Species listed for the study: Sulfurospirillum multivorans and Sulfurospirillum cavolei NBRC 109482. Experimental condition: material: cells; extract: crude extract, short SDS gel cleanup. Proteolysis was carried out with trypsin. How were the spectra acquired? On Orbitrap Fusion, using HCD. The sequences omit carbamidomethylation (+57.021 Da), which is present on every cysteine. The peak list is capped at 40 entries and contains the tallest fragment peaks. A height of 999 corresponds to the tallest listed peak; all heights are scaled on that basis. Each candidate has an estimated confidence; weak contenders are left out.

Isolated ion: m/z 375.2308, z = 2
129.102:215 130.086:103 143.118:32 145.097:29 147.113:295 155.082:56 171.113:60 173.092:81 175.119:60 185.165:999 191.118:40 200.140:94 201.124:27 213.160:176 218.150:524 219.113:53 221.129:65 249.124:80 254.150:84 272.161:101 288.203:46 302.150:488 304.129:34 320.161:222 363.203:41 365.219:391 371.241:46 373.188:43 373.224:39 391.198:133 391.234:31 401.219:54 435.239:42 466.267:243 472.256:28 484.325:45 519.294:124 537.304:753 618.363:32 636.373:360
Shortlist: {"IVATFAK": "high"}
Modified residues: none; Chemical formula: C36H60N8O9; Monoisotopic mass: 748.4483 Da; Bonds covered: 6 of 6; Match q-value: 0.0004; Order not fixed by the main ion series: none
What each peak is:
y1	147.113
y2	218.150
y3	365.219
y4	466.267
y5	537.304
y6	636.373
b2	213.160
y1-H2O	129.102
y1-NH3	130.086
y2-H2O	200.140
y2-NH3	201.124
y5-H2O	519.294
y6-H2O	618.363
a2	185.165
int. VA-CO	143.118
int. AT-CO	145.097
int. AT-H2O	155.082
int. VA	171.113
int. AT	173.092
int. FA-CO	191.118
int. FA	219.113
int. TF-CO	221.129
int. TF	249.124
int. VAT-H2O	254.150
int. VAT	272.161
int. ATF-H2O	302.150
int. ATF	320.161
int. ATFA	391.198